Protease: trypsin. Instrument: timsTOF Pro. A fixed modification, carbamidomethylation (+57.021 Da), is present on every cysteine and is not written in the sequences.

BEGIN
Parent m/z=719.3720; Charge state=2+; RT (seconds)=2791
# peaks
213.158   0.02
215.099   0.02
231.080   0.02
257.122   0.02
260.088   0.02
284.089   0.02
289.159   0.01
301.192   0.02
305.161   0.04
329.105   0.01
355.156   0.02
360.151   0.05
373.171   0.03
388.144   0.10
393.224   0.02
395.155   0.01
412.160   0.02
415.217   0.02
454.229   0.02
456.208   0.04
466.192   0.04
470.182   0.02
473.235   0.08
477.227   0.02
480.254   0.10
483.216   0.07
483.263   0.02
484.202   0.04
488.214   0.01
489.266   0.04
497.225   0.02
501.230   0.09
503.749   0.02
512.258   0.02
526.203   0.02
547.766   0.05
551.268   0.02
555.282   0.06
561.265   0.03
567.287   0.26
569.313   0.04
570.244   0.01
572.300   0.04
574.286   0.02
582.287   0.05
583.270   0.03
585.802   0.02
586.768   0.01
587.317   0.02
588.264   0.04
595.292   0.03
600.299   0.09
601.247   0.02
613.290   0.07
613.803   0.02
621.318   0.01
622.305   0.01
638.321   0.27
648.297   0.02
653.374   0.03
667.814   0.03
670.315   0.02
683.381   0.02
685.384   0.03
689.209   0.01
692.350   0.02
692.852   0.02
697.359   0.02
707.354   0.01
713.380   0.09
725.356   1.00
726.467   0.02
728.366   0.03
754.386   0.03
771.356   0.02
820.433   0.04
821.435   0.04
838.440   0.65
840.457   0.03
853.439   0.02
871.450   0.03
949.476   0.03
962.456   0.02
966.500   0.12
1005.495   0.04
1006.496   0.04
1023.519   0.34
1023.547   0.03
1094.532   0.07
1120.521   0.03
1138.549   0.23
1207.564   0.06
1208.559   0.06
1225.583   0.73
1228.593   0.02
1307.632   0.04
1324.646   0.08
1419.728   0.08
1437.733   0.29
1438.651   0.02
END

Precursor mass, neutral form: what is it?
The value is 1436.729 Da, the product of (m/z − 1.00728) and 2.

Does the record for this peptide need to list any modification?
Nope.

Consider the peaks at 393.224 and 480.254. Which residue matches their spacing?
Here the gap is 87.030, a match for serine (S) with its residue mass of 87.032.

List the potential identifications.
{"LVSDGQLSASSAFR": "99%"}

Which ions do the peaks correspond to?
393.224 y3 | 480.254 y4 | 567.287 y5 | 638.321 y6 | 725.356 y7 | 838.440 y8 | 966.500 y9 | 1023.519 y10 | 512.258 y10(2+) | 1138.549 y11 | 1225.583 y12 | 613.290 y12(2+) | 1324.646 y13 | 213.158 b2 | 415.217 b4 | 600.299 b6 | 713.380 b7 | 871.450 b9 | 305.161 y2-17 | 820.433 y8-18 | 949.476 y9-17 | 1006.496 y10-17 | 503.749 y10-17(2+) | 561.265 y11-17(2+) | 1207.564 y12-18 | 1208.559 y12-17 | 1307.632 y13-17 | 454.229 b5-18 | 582.287 b6-18 | 583.270 b6-17 | 853.439 b9-18 | 572.300 a6 | 685.384 a7 | 1437.733 prec | 260.088 int. SDG | 388.144 int. SDGQ | 821.435 y8-18 13C